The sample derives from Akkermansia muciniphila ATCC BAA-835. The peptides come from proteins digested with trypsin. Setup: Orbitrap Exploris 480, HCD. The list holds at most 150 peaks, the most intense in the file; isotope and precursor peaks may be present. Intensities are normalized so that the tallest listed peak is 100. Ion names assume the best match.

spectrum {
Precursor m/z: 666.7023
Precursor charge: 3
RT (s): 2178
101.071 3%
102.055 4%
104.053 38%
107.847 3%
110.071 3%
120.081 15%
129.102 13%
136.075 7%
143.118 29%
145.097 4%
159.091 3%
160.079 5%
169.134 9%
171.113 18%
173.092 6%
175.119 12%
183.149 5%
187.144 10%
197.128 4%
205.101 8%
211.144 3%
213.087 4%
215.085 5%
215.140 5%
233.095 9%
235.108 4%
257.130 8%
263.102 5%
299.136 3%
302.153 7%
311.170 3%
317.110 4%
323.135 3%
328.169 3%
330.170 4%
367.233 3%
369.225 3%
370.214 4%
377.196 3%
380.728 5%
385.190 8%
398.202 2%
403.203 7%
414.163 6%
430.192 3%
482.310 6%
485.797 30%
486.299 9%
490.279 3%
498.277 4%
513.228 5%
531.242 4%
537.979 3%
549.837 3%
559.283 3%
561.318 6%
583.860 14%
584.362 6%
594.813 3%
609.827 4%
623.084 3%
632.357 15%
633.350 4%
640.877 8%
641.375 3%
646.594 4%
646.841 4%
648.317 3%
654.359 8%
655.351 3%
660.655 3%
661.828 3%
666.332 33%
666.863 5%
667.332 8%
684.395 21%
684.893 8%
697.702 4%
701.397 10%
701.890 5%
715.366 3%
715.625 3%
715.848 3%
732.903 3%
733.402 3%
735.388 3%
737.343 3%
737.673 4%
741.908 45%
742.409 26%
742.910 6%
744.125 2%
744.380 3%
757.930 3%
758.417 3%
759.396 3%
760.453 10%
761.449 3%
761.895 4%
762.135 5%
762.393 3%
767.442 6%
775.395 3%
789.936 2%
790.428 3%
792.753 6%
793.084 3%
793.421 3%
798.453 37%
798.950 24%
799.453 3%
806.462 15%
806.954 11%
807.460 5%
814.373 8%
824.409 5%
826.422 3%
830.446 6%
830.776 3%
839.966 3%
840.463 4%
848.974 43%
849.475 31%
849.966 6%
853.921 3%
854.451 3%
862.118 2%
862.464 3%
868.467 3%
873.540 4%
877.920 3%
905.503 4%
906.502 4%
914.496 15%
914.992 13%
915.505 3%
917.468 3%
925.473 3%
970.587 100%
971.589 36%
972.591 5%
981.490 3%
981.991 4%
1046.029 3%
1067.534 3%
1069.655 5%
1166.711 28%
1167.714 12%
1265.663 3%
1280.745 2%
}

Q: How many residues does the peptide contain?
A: 19 residues long.

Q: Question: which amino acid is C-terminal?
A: R (arginine).

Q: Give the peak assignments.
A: y1+ = 175.119 | y3+ = 377.196 | y4+ = 490.279 | y5+ = 561.318 | y6+ = 632.357 | y7+ = 760.453 | y7++ = 380.728 | y8+ = 873.540 | y9+ = 970.587 | y9++ = 485.797 | y10+ = 1069.655 | y11+ = 1166.711 | y11++ = 583.860 | y12+ = 1280.745 | y12++ = 640.877 | y13++ = 684.395 | y14++ = 741.908 | y15++ = 798.453 | y16++ = 848.974 | y17++ = 914.496 | b2+ = 171.113 | b3+ = 302.153 | b4+ = 403.203 | y14-H2O++ = 732.903 | y14-NH3++ = 733.402 | y15-NH3++ = 789.936 | y16-H2O++ = 839.966 | y16-NH3++ = 840.463 | b4-H2O+ = 385.190 | b5-H2O+ = 498.277 | b8-H2O+ = 814.373 | a2+ = 143.118 | PV-CO internal = 169.134 | PI-CO internal = 183.149 | TL-CO internal = 187.144 | PV internal = 197.128 | MT-CO internal = 205.101 | PI internal = 211.144 | MT-H2O internal = 215.085 | TL internal = 215.140 | MT internal = 233.095 | SNP internal = 299.136 | NPV internal = 311.170 | DSN internal = 317.110 | SNPV internal = 398.202 | DSNP internal = 414.163 | LDSN internal = 430.192 | M immonium = 104.053 | y9++ M+1 = 486.299 | y11++ M+1 = 584.362 | y12++ M+1 = 641.375 | y13++ M+1 = 684.893 | y14++ M+1 = 742.409 | y14++ M+2 = 742.910 | y7+ M+1 = 761.449 | y15++ M+1 = 798.950 | y15++ M+2 = 799.453 | y16++ M+1 = 849.475 | y17++ M+1 = 914.992 | y9+ M+1 = 971.589 | y9+ M+2 = 972.591 | y11+ M+1 = 1167.714

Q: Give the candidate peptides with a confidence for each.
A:
#1 GLMTLDSNPVPIKAALAMR, high, 99%

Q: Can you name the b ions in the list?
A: b2, b3 and b4.

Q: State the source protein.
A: 4-hydroxy-tetrahydrodipicolinate synthase (dapA, B2UMF2), residues 243 to 261.